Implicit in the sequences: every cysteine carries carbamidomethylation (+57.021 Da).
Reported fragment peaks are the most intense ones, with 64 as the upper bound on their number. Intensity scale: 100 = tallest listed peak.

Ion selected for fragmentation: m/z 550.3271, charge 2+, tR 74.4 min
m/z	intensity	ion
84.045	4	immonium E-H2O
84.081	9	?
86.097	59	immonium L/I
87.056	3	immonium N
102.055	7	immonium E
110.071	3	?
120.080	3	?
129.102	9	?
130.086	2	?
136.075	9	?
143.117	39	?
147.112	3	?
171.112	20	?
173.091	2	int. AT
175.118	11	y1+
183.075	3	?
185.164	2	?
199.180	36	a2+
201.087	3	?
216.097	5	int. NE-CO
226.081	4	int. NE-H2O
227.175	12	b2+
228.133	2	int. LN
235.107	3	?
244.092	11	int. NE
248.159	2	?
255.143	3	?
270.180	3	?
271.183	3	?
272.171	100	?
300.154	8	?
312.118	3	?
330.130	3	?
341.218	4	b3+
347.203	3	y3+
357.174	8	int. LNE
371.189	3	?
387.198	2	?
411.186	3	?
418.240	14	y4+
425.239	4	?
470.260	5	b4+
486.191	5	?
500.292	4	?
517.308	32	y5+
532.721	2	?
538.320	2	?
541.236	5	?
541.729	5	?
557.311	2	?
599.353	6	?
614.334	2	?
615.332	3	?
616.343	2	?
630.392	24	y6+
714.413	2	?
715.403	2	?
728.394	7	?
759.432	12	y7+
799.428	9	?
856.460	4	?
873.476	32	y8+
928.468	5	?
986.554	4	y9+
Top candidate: LLNEIVATAR
Estimated probability: 99%
Formula: C48H86N14O15
Calculated monoisotopic mass: 1098.6397 Da
Share of listed intensity explained: 48%
Bond coverage: 8 of 9
Protein: Spore peptidoglycan hydrolase (BATR1942_18690, A0ABN3ZFU9)
Location: 191-200
Organism: Bacillus atrophaeus
Neutral mass: 1098.640 Da
Order not fixed by the main ion series: T8-A9
Probably co-isolated: GIEAEVLDPR, charge 2, m/z 549.79; its peaks: b2+ 171.112, y2+ 272.171, b3+ 300.154, b4+ 371.189, y3+ 387.198, y5+ 599.353, y6+ 728.394, y7+ 799.428, y8+ 928.468

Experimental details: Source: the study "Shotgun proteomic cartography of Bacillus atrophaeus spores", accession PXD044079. Organism(s): Bacillus atrophaeus ATCC 9372. Sample conditions: strain: ATCC 9372; material: spores; extract: SDS-PAGE single band, trypsin digest. Proteins were proteolysed with trypsin. Acquired on Q Exactive HF.